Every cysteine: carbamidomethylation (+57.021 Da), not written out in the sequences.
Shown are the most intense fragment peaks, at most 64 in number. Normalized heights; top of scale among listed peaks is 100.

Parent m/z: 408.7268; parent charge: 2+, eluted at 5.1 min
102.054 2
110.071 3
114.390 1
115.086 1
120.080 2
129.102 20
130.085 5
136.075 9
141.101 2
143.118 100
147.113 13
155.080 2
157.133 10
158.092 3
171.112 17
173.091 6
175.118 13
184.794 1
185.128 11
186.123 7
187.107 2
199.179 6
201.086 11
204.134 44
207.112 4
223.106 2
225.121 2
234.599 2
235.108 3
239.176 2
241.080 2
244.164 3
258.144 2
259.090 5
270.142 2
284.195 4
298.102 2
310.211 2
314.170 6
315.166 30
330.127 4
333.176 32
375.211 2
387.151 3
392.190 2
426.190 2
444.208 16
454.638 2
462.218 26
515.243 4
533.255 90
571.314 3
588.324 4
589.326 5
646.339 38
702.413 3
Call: GLIAEEGK
Est. probability: 99%
Modifications: none
Chemical formula: C35H61N9O13
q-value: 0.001
Residues the ladder does not order: G1-L2
Ions assigned: 147.113: y1, 204.134: y2, 333.176: y3, 462.218: y4, 533.255: y5, 646.339: y6, 171.112: b2, 284.195: b3, 129.102: y1-H2O, 130.085: y1-NH3, 186.123: y2-H2O, 187.107: y2-NH3, 315.166: y3-H2O, 444.208: y4-H2O, 515.243: y5-H2O, 143.118: a2, 157.133: int(IA-CO), 173.091: int(AE-CO), 185.128: int(IA), 201.086: int(AE), 241.080: int(EE-H2O), 259.090: int(EE), 314.170: int(IAE), 330.127: int(AEE), 387.151: int(AEEG), 102.054: imm. E

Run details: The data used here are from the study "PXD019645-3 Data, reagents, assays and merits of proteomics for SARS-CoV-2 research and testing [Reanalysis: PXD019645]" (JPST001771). The study provides deep proteomes of cell line models used in SARS-CoV-2 research (Calu-3, Caco-2, ACE2-transfected A549, Vero E6) and follows proteome changes upon SARS-CoV-2 infection of Vero E6 cells. It also builds spectral libraries for DIA and PRM assays of viral proteins. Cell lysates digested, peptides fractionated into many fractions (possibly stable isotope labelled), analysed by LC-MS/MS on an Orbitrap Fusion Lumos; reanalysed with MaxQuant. The digest was prepared with trypsin. Measurements were performed with Orbitrap Fusion Lumos as the instrument.